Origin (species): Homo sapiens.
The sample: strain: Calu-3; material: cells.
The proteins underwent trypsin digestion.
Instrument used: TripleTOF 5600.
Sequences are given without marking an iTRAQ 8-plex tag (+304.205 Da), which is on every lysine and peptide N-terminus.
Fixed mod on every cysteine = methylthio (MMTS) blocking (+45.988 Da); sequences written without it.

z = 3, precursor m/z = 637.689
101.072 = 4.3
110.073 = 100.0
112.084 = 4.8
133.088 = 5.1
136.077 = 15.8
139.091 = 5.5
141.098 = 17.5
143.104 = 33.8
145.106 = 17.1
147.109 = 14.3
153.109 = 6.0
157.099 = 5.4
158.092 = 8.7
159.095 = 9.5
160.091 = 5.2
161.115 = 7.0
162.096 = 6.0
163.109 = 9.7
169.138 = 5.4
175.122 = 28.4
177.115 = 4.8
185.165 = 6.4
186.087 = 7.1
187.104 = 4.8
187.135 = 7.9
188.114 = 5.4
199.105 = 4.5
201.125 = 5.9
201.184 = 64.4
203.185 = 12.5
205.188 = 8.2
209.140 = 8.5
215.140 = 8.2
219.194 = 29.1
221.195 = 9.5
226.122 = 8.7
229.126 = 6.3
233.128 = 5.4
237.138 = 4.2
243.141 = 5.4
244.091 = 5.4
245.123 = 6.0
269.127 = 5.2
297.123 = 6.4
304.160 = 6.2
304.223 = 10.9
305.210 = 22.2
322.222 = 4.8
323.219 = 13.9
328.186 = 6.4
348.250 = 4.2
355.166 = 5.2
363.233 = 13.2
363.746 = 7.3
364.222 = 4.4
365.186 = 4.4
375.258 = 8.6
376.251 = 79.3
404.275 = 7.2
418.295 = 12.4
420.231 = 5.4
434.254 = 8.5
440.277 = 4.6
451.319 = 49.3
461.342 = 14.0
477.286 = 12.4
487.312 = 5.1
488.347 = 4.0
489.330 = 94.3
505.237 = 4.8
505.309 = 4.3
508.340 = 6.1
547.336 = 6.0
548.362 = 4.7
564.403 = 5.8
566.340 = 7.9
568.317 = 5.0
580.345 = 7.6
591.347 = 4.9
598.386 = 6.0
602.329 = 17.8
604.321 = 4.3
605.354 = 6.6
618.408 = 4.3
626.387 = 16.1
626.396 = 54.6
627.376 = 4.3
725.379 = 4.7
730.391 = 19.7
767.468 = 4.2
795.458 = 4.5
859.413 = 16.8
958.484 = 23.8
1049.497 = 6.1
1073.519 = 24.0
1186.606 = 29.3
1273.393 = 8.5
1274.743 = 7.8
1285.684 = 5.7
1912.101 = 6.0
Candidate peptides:
#1 AIHVLDVEQGQLER, 99%
PTMs: only the fixed ones | Theoretical neutral mass: 1910.0528 Da | Intensity explained: 47% | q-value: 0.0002 | Protein's organism: Homo sapiens | Neutral mass: 1910.045 Da
Ions assigned: immonium Q = 101.072; immonium H = 110.073; y1-NH3 = 158.092; y1 = 175.122; internal QG = 186.087; y2 = 304.160; tag ion = 305.210; internal VLD = 328.186; a1 = 348.250; b4++ = 363.233; b1 = 376.251; a2 = 461.342; b6++ = 477.286; b2 = 489.330; b8++ = 591.347; y5 = 602.329; b3 = 626.396; y6 = 730.391; b12-H2O++ = 795.458; y7 = 859.413; y8 = 958.484; y9 = 1073.519; y10 = 1186.606; y11 = 1285.684